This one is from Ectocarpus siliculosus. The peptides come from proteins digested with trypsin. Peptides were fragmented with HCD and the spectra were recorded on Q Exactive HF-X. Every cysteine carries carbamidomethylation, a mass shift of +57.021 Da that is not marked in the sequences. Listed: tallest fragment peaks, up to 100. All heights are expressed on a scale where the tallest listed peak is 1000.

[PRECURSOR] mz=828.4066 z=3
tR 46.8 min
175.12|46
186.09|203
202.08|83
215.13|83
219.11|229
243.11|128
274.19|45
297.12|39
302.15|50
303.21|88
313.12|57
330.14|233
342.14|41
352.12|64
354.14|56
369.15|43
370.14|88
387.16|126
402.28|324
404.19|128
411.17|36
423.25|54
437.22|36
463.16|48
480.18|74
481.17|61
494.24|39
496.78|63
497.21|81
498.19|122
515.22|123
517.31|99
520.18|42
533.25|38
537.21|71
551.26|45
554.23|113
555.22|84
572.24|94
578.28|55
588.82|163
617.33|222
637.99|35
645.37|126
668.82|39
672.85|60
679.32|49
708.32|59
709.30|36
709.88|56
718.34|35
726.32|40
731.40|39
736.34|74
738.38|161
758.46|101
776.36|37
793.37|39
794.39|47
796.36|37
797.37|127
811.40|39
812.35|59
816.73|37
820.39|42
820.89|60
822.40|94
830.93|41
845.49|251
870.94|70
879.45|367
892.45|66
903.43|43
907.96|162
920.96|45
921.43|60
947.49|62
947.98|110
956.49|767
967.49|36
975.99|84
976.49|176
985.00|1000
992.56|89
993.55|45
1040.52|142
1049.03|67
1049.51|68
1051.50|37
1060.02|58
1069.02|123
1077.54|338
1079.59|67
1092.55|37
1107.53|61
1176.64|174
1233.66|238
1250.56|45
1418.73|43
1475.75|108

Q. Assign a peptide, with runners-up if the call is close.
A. SGGQGQGPGPGQGGQGPSFSLQDVRK (prob. 0.99)

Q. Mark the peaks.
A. {"internal-GQ": 186.09, "b3": 202.08, "internal-GGQ": 243.11, "a4": 302.15, "y2": 303.21, "b4-NH3": 313.12, "b4": 330.14, "b5-H2O": 369.15, "b5-NH3": 370.14, "b5": 387.16, "y3": 402.28, "y7 2+": 423.25, "internal-PGPGQ": 437.22, "internal-PGPGQG": 494.24, "y8 2+": 496.78, "b6-H2O": 497.21, "b6-NH3": 498.19, "b6": 515.22, "y4": 517.31, "b7-H2O": 554.23, "b7-NH3": 555.22, "b7": 572.24, "y10 2+": 588.82, "y11 2+": 617.33, "y5": 645.37, "y12-NH3 2+": 672.85, "b9-H2O": 708.32, "b9-NH3": 709.30, "y13 2+": 709.88, "b9": 726.32, "y14 2+": 738.38, "y6": 758.46, "prec-H2O 3+": 822.40, "y16 2+": 830.93, "y7": 845.49, "y17-NH3 2+": 870.94, "y17 2+": 879.45, "y18 2+": 907.96, "y19-H2O 2+": 947.49, "y19-NH3 2+": 947.98, "y19 2+": 956.49, "y20-H2O 2+": 975.99, "y20-NH3 2+": 976.49, "y20 2+": 985.00, "y8": 992.56, "y21-NH3 2+": 1040.52, "y21 2+": 1049.03, "y22-NH3 2+": 1069.02, "y22 2+": 1077.54, "y9": 1079.59, "y10": 1176.64, "y11": 1233.66, "b15": 1250.56, "y13": 1418.73, "y14": 1475.75}

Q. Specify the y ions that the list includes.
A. y2, y3, y4, y5, y6, y7, y8, y9, y10, y11, y13, y14, y16, y17, y18, y19, y20, y21 and y22.

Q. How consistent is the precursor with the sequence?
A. The deviation from the calculated m/z of 828.4056 is +1.2 ppm.

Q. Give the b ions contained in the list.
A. b3, b4, b5, b6, b7, b9 and b15.

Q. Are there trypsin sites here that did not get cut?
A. Missed cleavage count: 1; located after R25.